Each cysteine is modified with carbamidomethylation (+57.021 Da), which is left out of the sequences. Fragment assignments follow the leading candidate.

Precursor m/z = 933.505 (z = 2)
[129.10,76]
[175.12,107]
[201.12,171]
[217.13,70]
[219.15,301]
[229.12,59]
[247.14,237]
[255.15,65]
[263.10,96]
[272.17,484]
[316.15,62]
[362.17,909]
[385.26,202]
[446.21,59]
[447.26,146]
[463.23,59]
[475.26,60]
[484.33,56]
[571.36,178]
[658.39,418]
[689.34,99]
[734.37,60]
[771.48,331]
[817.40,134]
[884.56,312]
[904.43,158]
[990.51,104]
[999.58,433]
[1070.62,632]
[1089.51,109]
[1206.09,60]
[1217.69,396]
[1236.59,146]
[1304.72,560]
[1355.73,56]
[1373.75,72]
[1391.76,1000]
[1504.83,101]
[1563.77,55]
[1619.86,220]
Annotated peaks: 175.12 is y1, 272.17 is y2, 385.26 is y3, 484.33 is y4, 571.36 is y5, 658.39 is y6, 771.48 is y7, 884.56 is y8, 999.58 is y9, 1070.62 is y10, 1217.69 is y11, 1304.72 is y12, 1391.76 is y13, 1504.83 is y14, 1619.86 is y15, 247.14 is b2, 362.17 is b3, 475.26 is b4, 255.15 is y2-NH3, 1373.75 is y13-H2O, 219.15 is a2, 447.26 is a4, 201.12 is internal IS, 229.12 is internal DI, 263.10 is internal FD
Top candidate: VFDISSFADLLSSVLPR
Match confidence: 99%
Mods: none
Intensity explained: 85%
Bond coverage: 15 of 16
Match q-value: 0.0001
Source protein: Sacsin (SACS, Q9NZJ4)
Position in protein: 3208-3224
Organism: Homo sapiens
Precursor neutral mass: 1864.995 Da
Stretches of unproven order: V1-F2

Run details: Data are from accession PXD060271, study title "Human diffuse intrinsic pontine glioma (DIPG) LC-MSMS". The sample under study is from Homo sapiens. Sample conditions: material: cells; extract: anti-Flag immunoprecipitation. enzyme=trypsin. Recorded with HCD fragmentation (instrument: Q Exactive HF).